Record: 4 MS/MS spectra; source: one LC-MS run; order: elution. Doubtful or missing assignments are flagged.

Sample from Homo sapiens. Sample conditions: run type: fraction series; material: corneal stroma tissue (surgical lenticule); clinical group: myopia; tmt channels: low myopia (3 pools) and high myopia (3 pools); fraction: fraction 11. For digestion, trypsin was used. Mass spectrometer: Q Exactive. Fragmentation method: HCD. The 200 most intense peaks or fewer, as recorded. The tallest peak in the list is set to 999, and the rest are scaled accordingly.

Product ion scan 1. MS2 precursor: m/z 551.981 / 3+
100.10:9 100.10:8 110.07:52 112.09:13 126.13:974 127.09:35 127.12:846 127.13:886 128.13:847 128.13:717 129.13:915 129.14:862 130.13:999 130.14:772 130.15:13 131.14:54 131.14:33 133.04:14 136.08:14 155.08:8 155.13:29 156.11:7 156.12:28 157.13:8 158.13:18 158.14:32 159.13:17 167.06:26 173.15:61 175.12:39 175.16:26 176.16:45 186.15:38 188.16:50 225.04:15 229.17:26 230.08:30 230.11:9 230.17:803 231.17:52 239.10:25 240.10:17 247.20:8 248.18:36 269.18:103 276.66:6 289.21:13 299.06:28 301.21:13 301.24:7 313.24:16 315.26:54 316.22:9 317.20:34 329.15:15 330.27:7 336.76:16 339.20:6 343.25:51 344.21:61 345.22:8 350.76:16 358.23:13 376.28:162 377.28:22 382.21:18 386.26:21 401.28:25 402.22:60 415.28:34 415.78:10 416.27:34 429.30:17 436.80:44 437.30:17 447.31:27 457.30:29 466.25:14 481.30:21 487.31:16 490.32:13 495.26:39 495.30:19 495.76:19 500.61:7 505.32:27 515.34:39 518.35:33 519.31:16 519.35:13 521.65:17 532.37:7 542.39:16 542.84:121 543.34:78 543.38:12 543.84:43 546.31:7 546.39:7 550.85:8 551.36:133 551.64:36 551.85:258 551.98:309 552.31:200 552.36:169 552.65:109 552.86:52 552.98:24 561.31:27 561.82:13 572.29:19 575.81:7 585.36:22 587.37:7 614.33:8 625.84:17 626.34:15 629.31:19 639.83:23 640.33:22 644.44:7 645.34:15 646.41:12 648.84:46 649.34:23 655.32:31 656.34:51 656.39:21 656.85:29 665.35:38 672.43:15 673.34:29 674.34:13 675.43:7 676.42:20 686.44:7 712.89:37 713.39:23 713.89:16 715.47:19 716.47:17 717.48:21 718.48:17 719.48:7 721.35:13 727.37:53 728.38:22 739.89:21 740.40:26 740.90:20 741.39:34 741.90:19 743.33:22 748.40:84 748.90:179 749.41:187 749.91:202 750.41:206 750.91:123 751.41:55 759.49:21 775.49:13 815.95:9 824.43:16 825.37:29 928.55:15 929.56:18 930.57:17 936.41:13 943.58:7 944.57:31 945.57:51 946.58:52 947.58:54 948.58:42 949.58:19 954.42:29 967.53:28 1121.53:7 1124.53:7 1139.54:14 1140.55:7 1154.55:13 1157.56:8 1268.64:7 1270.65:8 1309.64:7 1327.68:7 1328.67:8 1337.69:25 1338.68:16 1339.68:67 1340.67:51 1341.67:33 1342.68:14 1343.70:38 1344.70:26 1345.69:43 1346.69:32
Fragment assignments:
ion	m/z
reporter ion	126.13
reporter ion	127.12
reporter ion	127.13
reporter ion	128.13
reporter ion	128.13
reporter ion	129.13
reporter ion	129.14
reporter ion	130.13
reporter ion	130.14
reporter ion	130.15
reporter ion	131.14
reporter ion	131.14
immonium C(cam)	133.04
cleaved tag	230.17
cleaved tag M+1	231.17
a1	315.26
b1	343.25
b2++	350.76
y1	376.28
y1 M+1	377.28
b3++	415.28
b3++ M+1	415.78
y2-H2O	487.31
b4++	495.30
y2	505.32
precursor-NH3+++	546.31
precursor+++	551.98
precursor+++ M+1	552.31
precursor+++ M+2	552.65
precursor+++ M+3	552.98
b6++	639.83
b6++ M+1	640.33
y6++	656.34
y6++ M+1	656.85
y3	665.35
y4	825.37
y5-H2O	936.41
y5	954.42
First choice: [TMT6plex]-LK[TMT6plex]EC[Carbamidomethyl]C[Carbamidomethyl]EK[TMT6plex] (possible); alternatively [TMT6plex]-IK[TMT6plex]EC[Carbamidomethyl]C[Carbamidomethyl]EK[TMT6plex] (unlikely)

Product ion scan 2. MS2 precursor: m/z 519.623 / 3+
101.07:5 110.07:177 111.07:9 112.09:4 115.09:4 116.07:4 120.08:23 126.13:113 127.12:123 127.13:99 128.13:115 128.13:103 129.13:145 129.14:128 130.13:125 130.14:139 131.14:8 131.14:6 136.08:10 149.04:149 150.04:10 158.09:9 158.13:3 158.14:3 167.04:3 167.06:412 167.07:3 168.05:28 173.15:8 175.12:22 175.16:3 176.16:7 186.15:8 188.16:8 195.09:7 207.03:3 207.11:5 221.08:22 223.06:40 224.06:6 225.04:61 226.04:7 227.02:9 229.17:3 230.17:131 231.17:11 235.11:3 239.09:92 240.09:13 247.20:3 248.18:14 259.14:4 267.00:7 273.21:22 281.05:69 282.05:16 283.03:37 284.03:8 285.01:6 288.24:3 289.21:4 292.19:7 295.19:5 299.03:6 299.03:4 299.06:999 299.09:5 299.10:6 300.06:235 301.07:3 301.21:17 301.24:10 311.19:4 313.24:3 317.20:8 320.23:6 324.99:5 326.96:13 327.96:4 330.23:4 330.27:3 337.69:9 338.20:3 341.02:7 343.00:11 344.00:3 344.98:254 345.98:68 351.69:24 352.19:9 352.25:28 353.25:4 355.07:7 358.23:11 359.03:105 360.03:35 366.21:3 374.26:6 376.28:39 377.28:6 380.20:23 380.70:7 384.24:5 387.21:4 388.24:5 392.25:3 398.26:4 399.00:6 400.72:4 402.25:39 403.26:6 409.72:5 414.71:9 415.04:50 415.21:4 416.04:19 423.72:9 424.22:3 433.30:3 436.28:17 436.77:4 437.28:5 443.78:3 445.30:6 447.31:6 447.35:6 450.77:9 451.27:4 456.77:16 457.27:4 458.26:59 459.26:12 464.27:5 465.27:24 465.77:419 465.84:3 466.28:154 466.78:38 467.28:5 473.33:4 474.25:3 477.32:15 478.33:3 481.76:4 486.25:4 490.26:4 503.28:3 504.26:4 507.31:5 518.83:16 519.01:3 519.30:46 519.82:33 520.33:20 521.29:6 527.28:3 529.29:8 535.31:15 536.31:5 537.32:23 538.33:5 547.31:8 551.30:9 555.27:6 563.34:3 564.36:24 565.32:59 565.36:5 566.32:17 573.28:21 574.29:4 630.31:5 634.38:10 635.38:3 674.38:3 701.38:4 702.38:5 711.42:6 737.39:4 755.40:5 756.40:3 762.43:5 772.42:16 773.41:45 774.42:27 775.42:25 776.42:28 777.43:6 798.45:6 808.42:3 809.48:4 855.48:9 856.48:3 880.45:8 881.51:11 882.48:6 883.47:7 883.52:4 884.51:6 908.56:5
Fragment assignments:
ion	m/z
immonium H	110.07
immonium H M+1	111.07
immonium F	120.08
reporter ion	126.13
reporter ion	127.12
reporter ion	127.13
reporter ion	128.13
reporter ion	128.13
reporter ion	129.13
reporter ion	129.14
reporter ion	130.13
reporter ion	130.14
reporter ion	131.14
reporter ion	131.14
immonium Y	136.08
cleaved tag	230.17
cleaved tag M+1	231.17
a1	273.21
b1	301.21
b4++	351.69
b4++ M+1	352.19
a2	374.26
y1	376.28
y1 M+1	377.28
b5++	380.20
b5++ M+1	380.70
b2-H2O	384.24
b2	402.25
b2 M+1	403.26
b6-H2O++	414.71
b6-H2O++ M+1	415.21
b6++	423.72
b6++ M+1	424.22
y2	477.32
y2 M+1	478.33
a3	537.32
a3 M+1	538.33
b3-H2O	547.31
y3	564.36
b3	565.32
y3 M+1	565.36
b3 M+1	566.32
a4	674.38
b4	702.38
y4	711.42
y5	798.45
y6	855.48
y6 M+1	856.48
First choice: [TMT6plex]-ATYHGSFSTK[TMT6plex] (probable)

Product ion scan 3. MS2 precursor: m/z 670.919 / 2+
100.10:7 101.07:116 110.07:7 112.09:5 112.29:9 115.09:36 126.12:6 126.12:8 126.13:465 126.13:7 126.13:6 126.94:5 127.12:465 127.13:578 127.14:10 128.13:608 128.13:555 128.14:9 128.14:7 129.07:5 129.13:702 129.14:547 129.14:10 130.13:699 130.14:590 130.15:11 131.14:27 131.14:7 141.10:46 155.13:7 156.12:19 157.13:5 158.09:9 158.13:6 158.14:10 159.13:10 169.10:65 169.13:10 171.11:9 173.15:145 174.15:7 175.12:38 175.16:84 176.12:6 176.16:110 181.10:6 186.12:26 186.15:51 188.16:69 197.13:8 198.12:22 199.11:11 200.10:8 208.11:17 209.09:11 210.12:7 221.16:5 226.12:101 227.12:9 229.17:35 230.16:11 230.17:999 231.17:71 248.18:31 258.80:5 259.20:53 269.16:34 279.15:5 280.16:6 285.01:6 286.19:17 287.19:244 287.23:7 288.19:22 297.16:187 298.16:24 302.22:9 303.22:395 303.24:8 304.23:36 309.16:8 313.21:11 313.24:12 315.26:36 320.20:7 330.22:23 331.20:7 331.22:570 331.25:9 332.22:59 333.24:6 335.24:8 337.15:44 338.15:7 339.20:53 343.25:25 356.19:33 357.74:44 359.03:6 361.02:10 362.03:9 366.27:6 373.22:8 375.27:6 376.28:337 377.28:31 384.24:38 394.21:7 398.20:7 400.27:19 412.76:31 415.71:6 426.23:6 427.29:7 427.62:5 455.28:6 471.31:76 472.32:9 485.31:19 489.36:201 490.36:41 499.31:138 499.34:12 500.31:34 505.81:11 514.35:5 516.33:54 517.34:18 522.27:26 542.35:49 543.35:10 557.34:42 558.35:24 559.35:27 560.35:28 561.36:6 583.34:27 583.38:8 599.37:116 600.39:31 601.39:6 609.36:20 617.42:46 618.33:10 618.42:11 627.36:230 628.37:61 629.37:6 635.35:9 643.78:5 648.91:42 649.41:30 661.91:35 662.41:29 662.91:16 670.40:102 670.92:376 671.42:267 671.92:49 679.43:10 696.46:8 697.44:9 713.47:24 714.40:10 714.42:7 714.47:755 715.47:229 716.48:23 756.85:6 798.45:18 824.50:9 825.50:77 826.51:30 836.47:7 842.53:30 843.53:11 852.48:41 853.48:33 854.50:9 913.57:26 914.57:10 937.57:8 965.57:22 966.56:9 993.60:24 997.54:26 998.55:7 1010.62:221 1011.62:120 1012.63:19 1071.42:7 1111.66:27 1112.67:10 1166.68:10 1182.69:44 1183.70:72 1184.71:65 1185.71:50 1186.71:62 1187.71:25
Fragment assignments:
ion	m/z
immonium Q	101.07
reporter ion	126.12
reporter ion	126.12
reporter ion	126.13
reporter ion	126.13
reporter ion	126.13
reporter ion	127.12
reporter ion	127.13
reporter ion	127.14
reporter ion	128.13
reporter ion	128.13
reporter ion	128.14
reporter ion	128.14
reporter ion	129.13
reporter ion	129.14
reporter ion	129.14
reporter ion	130.13
reporter ion	130.14
reporter ion	130.15
reporter ion	131.14
reporter ion	131.14
int. PA-CO	141.10
int. PA	169.10
int. QP-CO	198.12
int. AQ	200.10
int. QP	226.12
int. QP M+1	227.12
cleaved tag	230.17
cleaved tag M+1	231.17
int. PAQ	297.16
int. PAQ M+1	298.16
a1	303.22
a1 M+1	304.23
b1	331.22
b1 M+1	332.22
int. PQL	339.20
y4++	357.74
y1	376.28
y1 M+1	377.28
int. PAQP	394.21
a2	400.27
a3	471.31
a3 M+1	472.32
y2	489.36
y2 M+1	490.36
b3	499.31
b3 M+1	500.31
y7++	505.81
int. PAQPQ	522.27
a4	599.37
y3-NH3	600.39
y3-NH3 M+1	601.39
b4-H2O	609.36
y3	617.42
y3 M+1	618.42
b4	627.36
b4 M+1	628.37
b4 M+2	629.37
int. PAQPQL	635.35
precursor-H2O++	661.91
precursor-H2O++ M+1	662.41
precursor-H2O++ M+2	662.91
precursor++	670.92
precursor++ M+1	671.42
precursor++ M+2	671.92
y4-H2O	696.46
y4-NH3	697.44
y4	714.47
y4 M+1	715.47
y4 M+2	716.48
y5-NH3	825.50
y5-NH3 M+1	826.51
y5	842.53
y5 M+1	843.53
b6	852.48
b6 M+1	853.48
y6	913.57
y6 M+1	914.57
a7	937.57
b7	965.57
b7 M+1	966.56
y7-NH3	993.60
y7	1010.62
y7 M+1	1011.62
y7 M+2	1012.63
First choice: [TMT6plex]-TPAQPQLK[TMT6plex] (confident)

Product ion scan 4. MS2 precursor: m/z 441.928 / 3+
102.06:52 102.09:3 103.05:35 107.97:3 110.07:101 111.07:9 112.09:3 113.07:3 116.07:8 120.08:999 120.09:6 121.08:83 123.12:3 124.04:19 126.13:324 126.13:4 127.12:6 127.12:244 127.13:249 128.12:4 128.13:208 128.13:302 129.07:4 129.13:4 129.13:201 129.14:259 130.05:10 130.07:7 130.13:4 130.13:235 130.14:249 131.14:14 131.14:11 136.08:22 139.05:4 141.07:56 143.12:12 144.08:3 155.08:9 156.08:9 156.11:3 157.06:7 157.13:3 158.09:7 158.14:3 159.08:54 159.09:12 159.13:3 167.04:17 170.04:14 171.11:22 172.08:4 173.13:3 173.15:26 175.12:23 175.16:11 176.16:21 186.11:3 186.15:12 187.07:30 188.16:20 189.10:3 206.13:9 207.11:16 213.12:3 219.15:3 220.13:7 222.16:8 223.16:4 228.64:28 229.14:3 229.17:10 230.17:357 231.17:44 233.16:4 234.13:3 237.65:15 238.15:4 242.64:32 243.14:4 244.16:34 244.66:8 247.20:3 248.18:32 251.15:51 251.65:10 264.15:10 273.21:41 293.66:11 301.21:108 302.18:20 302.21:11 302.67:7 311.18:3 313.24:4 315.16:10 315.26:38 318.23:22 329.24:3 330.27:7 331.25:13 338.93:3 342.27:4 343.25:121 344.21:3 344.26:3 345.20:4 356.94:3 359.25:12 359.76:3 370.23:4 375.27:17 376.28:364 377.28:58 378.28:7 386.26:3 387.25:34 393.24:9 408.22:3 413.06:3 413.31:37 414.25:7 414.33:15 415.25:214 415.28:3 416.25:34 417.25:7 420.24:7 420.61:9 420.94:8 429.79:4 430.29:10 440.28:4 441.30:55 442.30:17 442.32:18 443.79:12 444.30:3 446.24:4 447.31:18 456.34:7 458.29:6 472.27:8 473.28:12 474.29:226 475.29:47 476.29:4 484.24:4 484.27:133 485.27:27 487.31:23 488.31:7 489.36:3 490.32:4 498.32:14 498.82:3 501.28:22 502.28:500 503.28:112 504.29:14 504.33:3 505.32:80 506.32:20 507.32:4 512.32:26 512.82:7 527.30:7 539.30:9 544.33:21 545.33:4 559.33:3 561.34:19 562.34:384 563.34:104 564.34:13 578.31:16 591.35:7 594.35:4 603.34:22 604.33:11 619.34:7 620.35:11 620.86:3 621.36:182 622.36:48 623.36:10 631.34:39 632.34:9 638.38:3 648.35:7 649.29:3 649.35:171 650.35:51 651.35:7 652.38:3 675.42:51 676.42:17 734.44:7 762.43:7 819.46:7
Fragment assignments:
ion	m/z
immonium E	102.06
immonium F	120.08
immonium F M+1	121.08
reporter ion	126.13
reporter ion	126.13
reporter ion	127.12
reporter ion	127.12
reporter ion	127.13
reporter ion	128.12
reporter ion	128.13
reporter ion	128.13
reporter ion	129.13
reporter ion	129.13
reporter ion	129.14
reporter ion	130.13
reporter ion	130.13
reporter ion	130.14
reporter ion	131.14
reporter ion	131.14
int. LG-CO	143.12
int. GE-CO	159.08
int. LG	171.11
int. GE	187.07
cleaved tag	230.17
cleaved tag M+1	231.17
y2-H2O++	244.16
y2-H2O++ M+1	244.66
a1	273.21
b1	301.21
b1 M+1	302.21
y1-NH3	359.25
y1	376.28
y1 M+1	377.28
y1 M+2	378.28
a2	387.25
b2	415.25
b2 M+1	416.25
b2 M+2	417.25
a3	474.29
a3 M+1	475.29
a3 M+2	476.29
b3-H2O	484.27
b3-H2O M+1	485.27
y2-H2O	487.31
y2-H2O M+1	488.31
b3	502.28
b3 M+1	503.28
b3 M+2	504.29
y2	505.32
y2 M+1	506.32
y2 M+2	507.32
y3-H2O	544.33
y3-H2O M+1	545.33
y3	562.34
y3 M+1	563.34
y3 M+2	564.34
a4	621.36
a4 M+1	622.36
a4 M+2	623.36
b4-H2O	631.34
b4-H2O M+1	632.34
b4	649.35
b4 M+1	650.35
b4 M+2	651.35
y4	675.42
y4 M+1	676.42
a5	734.44
b5	762.43
b6	819.46
First choice: [TMT6plex]-ANSFLGEK[TMT6plex] (confident)